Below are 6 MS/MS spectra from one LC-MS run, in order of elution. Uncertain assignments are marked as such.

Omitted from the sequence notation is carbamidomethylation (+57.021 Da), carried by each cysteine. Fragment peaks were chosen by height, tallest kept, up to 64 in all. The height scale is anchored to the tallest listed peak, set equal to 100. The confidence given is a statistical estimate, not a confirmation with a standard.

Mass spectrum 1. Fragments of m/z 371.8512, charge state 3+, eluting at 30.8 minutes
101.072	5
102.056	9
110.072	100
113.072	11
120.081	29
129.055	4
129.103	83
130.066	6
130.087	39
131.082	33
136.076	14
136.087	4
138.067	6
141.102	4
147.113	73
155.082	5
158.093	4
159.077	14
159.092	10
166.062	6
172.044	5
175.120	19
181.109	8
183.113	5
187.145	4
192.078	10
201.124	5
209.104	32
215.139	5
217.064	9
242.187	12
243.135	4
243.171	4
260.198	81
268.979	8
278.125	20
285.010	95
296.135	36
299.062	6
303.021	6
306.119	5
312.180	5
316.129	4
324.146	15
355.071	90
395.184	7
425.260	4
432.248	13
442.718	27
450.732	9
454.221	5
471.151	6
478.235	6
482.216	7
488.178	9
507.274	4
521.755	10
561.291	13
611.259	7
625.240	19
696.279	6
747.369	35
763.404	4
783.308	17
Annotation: 110.072 (imm(H)) | 129.103 (y1-H2O) | 260.198 (y2) | 147.113 (y1) | 130.087 (y1-NH3) | 296.135 (SAH internal) | 747.369 (y6) | 131.082 (a2) | 442.718 (y7++) | 278.125 (SAH-H2O internal) | 159.077 (b2) | 561.291 (y5) | 432.248 (y4) | 242.187 (y2-H2O) | 159.092 (imm(W)) | 521.755 (y9++) | 488.178 (WEGD internal) | 102.056 (imm(E)) | 482.216 (SAHW internal) | 395.184 (AHW internal) | 478.235 (y8++) | 243.171 (y2-NH3)
Match: ASAHWEGDLK
Chance of being right: 0.99
Chemical formula: C49H72N14O16
Monoisotopic mass: 1112.5251 Da
Precursor error: +6.0 ppm
Stretches of unproven order: G7-D8

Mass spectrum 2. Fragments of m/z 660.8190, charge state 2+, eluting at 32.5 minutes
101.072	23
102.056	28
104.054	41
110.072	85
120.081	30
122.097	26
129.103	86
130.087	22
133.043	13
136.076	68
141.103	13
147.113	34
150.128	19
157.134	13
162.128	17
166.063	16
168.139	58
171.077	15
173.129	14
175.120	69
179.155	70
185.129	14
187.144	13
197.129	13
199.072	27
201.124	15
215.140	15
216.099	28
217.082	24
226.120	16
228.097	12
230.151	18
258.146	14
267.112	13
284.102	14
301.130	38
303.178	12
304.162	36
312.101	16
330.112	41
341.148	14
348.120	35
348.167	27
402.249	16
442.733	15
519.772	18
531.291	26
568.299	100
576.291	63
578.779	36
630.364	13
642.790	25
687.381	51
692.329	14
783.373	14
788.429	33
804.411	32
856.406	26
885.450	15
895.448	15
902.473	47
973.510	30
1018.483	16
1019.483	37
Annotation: 175.120 (y1) | 687.381 (y6) | 902.473 (y8) | 104.054 (imm(M)) | 330.112 (b3-H2O) | 348.120 (b3) | 788.429 (y7) | 973.510 (y9) | 102.056 (a1) | 199.072 (b2-H2O) | 531.291 (y4) | 217.082 (b2) | 101.072 (imm(Q)) | 402.249 (y3) | 885.450 (y8-NH3) | 442.733 (y8-H2O++) | 258.146 (TGV internal) | 630.364 (y5) | 303.178 (y2)
Match: ESMANTGVEVQR
Chance of being right: 0.99
Chemical formula: C52H89N17O21S
Monoisotopic mass: 1319.6140 Da
Precursor error: +7.2 ppm
Stretches of unproven order: E1-S2

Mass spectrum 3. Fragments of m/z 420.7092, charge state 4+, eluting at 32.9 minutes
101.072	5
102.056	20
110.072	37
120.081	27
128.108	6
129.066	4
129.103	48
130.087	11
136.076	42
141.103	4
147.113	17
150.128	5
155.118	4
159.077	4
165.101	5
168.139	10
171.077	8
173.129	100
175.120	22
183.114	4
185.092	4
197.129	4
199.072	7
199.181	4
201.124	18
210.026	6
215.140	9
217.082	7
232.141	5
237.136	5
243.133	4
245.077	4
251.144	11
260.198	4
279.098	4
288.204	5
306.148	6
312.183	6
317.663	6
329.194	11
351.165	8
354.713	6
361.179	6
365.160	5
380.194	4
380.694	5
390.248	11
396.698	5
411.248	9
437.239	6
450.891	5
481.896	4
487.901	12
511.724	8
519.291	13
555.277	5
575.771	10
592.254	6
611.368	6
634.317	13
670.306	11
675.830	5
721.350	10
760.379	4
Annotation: 173.129 (a2) | 129.103 (y1-H2O) | 102.056 (imm(E)) | 201.124 (b2) | 147.113 (y1) | 634.317 (y5) | 519.291 (y4) | 251.144 (y4-H2O++) | 390.248 (y3) | 130.087 (y1-NH3) | 575.771 (y10++) | 721.350 (y6) | 511.724 (y9++) | 361.179 (y6++) | 317.663 (y5++) | 396.698 (y7++) | 450.891 (y12+++) | 675.830 (y12++) | 183.114 (b2-H2O)
Match: SLESLKDDASDESRK
Chance of being right: 0.99
Chemical formula: C67H114N20O30
Monoisotopic mass: 1678.8010 Da
Precursor error: +4.0 ppm
Stretches of unproven order: S1-L2, S4-L5, S13-R14

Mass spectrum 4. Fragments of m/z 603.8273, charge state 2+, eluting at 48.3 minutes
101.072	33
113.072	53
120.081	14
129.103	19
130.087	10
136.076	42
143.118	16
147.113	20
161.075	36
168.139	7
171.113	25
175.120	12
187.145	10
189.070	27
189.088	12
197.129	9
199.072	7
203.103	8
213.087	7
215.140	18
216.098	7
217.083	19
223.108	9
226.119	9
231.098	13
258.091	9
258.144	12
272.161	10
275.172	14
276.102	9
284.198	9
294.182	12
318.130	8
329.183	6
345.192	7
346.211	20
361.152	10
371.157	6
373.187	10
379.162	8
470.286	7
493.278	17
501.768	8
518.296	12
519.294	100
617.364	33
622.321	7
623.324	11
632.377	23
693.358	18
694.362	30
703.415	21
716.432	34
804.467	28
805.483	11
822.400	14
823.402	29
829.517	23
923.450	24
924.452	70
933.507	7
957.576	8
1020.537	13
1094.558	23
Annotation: 101.072 (imm(Q)) | 147.113 (y1) | 129.103 (y1-H2O) | 693.358 (y6) | 493.278 (y4) | 120.081 (imm(F)) | 275.172 (y2) | 1020.537 (y9) | 258.144 (y2-NH3) | 130.087 (y1-NH3) | 501.768 (y9-H2O++) | 622.321 (y5)
Match: VSDVLAEAFQK
Chance of being right: 0.85
Chemical formula: C54H87N13O18
Monoisotopic mass: 1205.6292 Da
Precursor error: +9.0 ppm
Stretches of unproven order: V1-S2, D3-L5, A8-F9

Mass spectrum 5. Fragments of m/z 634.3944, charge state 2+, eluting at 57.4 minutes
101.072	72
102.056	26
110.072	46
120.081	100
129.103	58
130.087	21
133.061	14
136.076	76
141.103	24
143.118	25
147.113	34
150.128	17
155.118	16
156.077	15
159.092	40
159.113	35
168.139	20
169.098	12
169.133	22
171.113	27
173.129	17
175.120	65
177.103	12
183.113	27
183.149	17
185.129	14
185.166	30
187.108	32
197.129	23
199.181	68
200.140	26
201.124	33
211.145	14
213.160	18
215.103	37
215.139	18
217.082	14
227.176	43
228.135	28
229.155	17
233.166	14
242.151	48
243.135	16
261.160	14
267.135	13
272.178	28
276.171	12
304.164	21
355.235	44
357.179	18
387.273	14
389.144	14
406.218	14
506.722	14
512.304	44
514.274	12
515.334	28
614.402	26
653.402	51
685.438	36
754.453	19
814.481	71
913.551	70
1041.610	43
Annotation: 101.072 (imm(Q)) | 814.481 (y7) | 913.551 (y8) | 199.181 (a2) | 175.120 (y1) | 512.304 (y9-H2O++) | 355.235 (b3) | 1041.610 (y9) | 227.176 (b2) | 685.438 (y6) | 515.334 (y4) | 102.056 (imm(E)) | 614.402 (y5) | 357.179 (QVE internal) | 387.273 (y3)
Match: IIQVEAVQLVR
Chance of being right: 0.50
Other possibilities: ILQVEAVQLVR [0.50]

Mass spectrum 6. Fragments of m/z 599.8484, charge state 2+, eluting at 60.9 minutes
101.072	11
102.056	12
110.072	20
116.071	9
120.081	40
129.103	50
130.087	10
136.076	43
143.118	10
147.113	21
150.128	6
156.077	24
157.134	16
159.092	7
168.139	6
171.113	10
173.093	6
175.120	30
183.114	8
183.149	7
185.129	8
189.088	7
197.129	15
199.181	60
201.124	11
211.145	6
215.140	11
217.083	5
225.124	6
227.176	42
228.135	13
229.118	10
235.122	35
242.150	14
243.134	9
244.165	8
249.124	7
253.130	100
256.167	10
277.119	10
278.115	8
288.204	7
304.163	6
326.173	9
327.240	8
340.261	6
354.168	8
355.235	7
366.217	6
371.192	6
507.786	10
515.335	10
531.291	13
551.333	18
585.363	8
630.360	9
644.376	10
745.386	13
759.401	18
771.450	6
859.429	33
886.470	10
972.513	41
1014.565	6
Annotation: 129.103 (y1-H2O) | 147.113 (y1) | 157.134 (a2) | 130.087 (y1-NH3) | 886.470 (y7) | 507.786 (y8++) | 185.129 (b2) | 585.363 (y5) | 159.092 (imm(W)) | 771.450 (y6) | 1014.565 (y8)
Match: ALKDWPDLIK
Chance of being right: 0.45
Other possibilities: ALKDWPDLLK [0.45]

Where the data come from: The enzyme used for digestion was trypsin. Fragmentation: HCD; instrument: Q Exactive.